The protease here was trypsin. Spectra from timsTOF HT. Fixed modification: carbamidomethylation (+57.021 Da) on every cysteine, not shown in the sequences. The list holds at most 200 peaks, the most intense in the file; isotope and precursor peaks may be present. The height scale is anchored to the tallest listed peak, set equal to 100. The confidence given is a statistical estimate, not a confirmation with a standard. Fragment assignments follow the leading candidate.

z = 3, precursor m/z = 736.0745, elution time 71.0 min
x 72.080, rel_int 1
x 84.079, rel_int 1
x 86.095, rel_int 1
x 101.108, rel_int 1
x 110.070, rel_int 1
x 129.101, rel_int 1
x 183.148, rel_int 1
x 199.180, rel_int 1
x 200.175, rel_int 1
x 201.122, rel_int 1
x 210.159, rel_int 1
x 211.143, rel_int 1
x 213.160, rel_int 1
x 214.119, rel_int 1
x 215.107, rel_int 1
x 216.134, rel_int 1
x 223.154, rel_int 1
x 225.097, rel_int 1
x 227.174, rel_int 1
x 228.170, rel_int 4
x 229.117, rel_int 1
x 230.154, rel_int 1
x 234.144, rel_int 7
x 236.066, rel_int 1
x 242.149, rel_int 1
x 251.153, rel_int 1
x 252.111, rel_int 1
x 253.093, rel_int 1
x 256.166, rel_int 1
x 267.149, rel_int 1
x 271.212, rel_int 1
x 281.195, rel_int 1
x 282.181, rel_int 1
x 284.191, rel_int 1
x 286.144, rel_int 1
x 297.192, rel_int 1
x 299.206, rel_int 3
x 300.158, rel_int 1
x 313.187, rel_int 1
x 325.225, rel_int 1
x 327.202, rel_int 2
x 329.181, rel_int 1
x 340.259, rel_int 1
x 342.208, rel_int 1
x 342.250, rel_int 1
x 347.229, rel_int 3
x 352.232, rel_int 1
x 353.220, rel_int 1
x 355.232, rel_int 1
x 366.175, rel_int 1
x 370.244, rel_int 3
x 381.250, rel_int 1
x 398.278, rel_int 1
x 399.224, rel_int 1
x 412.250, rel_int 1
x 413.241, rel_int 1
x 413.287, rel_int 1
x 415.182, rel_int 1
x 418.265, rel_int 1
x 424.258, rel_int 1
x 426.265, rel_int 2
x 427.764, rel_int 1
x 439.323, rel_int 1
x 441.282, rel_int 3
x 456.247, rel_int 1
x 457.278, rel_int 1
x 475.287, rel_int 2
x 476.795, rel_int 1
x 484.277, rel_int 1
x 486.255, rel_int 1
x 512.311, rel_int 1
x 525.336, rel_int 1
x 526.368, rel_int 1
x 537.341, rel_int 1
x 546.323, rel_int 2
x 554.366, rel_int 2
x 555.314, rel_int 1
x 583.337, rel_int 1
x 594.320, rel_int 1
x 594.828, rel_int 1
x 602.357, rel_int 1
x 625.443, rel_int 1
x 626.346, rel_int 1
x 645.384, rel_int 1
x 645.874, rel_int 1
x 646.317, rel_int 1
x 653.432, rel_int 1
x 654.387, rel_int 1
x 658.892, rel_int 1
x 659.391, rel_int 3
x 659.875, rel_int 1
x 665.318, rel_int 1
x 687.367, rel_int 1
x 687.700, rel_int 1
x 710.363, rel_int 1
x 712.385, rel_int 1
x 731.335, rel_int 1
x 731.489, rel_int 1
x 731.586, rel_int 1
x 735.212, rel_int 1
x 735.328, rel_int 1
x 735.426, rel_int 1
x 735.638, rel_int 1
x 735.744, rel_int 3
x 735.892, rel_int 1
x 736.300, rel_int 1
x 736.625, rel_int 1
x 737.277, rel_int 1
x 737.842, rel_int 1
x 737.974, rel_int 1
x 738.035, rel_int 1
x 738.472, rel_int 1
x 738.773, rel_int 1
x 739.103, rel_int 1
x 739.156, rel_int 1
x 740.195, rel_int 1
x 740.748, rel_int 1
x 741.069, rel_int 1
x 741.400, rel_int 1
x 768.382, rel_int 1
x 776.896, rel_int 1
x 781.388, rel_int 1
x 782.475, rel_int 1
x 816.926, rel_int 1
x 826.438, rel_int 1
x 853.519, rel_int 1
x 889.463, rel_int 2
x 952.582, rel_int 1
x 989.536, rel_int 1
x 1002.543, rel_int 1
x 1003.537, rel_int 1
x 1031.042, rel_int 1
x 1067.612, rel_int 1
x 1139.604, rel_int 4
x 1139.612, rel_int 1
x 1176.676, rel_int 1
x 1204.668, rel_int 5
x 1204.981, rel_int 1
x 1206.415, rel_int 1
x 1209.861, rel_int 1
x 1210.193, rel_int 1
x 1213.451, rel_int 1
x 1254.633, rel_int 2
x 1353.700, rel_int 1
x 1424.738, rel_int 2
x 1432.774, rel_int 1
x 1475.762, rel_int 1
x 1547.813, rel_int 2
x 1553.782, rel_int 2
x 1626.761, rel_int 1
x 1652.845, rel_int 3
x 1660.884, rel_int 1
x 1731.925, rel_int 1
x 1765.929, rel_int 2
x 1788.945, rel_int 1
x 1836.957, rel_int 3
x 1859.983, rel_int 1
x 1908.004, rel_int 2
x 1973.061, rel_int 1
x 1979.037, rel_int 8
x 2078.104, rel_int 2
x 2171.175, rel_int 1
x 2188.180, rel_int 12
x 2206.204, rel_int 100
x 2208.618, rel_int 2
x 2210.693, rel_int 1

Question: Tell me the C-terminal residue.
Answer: K, lysine.

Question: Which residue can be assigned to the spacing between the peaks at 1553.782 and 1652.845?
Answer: The step is 99.063; valine (V) has residue mass 99.068 and matches it.

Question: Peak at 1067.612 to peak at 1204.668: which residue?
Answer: They sit 137.056 apart, and that matches histidine (H) (residue mass 137.059).

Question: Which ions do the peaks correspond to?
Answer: immonium V at 72.080; immonium K-17 at 84.079; immonium L/I at 86.095; a1 at 101.108; immonium H at 110.070; y1-18 at 129.101; a2 at 200.175; y4-17^2 at 201.122; b2-18 at 210.159; b2-17 at 211.143; internal-AAA at 214.119; y2-18 at 216.134; b2 at 228.170; y2 at 234.144; internal-VAA at 242.149; internal-AAL at 256.166; a3 at 271.212; b3-18 at 281.195; b3-17 at 282.181; b3 at 299.206; internal-VAAA at 313.187; internal-AAAL at 327.202; internal-GALS at 329.181; a4 at 342.250; y3 at 347.229; b4-18 at 352.232; b4-17 at 353.220; internal-AALV at 355.232; internal-N(deam)HI at 366.175; b4 at 370.244; internal-VEAV at 399.224; internal-ALVE at 413.241; a5 at 413.287; internal-EAVN(deam) at 415.182; y4 at 418.265; b5-17 at 424.258; b5 at 441.282; y5-18 at 457.278; y5 at 475.287; b10^2 at 476.795; a6 at 526.368; b6-17 at 537.341; y6 at 546.323; b6 at 554.366; b12-17^2 at 594.320; a7 at 625.443; b7 at 653.432; y15-18^2 at 768.382; b8 at 782.475; b9 at 853.519; y9 at 889.463; b10 at 952.582; y10 at 1002.543; y21-17^2 at 1031.042; b11 at 1067.612; y11 at 1139.604; a12 at 1176.676; b12 at 1204.668; y12 at 1254.633; y13 at 1353.700; y14 at 1424.738; b14 at 1432.774; b15 at 1547.813; y15 at 1553.782; y16 at 1652.845; b16 at 1660.884; b17 at 1731.925; y17 at 1765.929; b18 at 1788.945; y18 at 1836.957; b19 at 1859.983; y19 at 1908.004; b20 at 1973.061; y20 at 1979.037; y21 at 2078.104; p at 2206.204

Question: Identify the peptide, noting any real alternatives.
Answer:
1. KVAAALVEAVN(deam)HIDDIAGALSK [confident, 99%]

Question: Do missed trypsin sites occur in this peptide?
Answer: 1 skipped, after K1.

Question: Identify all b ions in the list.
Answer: b2, b3, b4, b5, b6, b7, b8, b9, b10, b11, b12, b14, b15, b16, b17, b18, b19 and b20.

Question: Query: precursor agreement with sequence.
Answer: The calculated m/z comes out at 736.0741, for an error of +0.5 ppm.

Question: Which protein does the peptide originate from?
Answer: Hemoglobin subunit alpha-A (A0A8B9IH73, Anser cygnoides), residues 62 to 83; it is shared, with other genes numbering 2.